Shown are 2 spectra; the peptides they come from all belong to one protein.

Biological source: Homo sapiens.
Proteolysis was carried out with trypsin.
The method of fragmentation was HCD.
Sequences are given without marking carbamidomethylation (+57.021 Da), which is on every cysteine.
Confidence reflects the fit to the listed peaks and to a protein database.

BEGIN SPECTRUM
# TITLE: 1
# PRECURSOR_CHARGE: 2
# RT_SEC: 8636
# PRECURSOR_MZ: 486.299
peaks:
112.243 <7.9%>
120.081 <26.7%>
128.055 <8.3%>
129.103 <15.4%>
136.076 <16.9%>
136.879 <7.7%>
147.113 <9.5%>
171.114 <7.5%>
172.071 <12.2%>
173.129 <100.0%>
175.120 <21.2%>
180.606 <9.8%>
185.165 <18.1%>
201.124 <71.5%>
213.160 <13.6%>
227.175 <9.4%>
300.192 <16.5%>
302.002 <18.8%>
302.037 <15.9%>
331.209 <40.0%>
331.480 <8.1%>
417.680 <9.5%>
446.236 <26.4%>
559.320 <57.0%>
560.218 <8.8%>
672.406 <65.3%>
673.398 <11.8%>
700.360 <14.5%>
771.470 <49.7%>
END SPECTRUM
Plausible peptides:
  SLVLLDVGR | 99%
Peaks accounted for:
m/z 173.129: a2
m/z 175.120: y1
m/z 185.165: int(LV-CO)
m/z 201.124: b2
m/z 213.160: int(LV)
m/z 227.175: int(LL)
m/z 300.192: b3
m/z 331.209: y3
m/z 446.236: y4
m/z 559.320: y5
m/z 672.406: y6
m/z 771.470: y7

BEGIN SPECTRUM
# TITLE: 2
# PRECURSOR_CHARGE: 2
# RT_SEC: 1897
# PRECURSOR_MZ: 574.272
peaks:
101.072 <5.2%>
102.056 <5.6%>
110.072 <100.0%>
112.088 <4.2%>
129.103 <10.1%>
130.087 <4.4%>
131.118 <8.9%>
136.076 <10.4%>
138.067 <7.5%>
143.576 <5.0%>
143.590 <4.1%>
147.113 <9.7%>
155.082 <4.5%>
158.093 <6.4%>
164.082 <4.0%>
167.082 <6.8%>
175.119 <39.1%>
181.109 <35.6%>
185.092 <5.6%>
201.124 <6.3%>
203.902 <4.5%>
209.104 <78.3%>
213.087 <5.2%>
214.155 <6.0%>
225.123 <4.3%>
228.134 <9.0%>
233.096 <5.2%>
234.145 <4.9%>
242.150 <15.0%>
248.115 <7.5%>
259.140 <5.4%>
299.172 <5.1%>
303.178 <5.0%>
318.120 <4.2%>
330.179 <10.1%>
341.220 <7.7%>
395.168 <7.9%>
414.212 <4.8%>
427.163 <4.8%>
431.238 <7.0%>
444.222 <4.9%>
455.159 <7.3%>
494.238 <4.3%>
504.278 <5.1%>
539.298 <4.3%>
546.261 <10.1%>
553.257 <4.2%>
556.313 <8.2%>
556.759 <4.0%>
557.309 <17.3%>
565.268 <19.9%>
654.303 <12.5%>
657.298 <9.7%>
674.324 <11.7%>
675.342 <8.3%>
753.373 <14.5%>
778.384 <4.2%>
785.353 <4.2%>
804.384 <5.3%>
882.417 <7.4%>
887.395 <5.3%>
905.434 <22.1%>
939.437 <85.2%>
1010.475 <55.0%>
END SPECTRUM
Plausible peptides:
  HAGEVTFACR | 99%
Peaks accounted for:
m/z 102.056: imm E
m/z 110.072: imm H
m/z 112.088: imm R-NH3
m/z 158.093: y1-NH3
m/z 175.119: y1
m/z 181.109: a2
m/z 201.124: int(VT)
m/z 209.104: b2
m/z 248.115: b3-H2O
m/z 318.120: y2-NH3
m/z 395.168: b4
m/z 494.238: b5
m/z 553.257: y4
m/z 565.268: precursor-H2O++
m/z 654.303: y5
m/z 753.373: y6
m/z 882.417: y7
m/z 939.437: y8
m/z 1010.475: y9

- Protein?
  Obscurin (OBSCN, Q5VST9).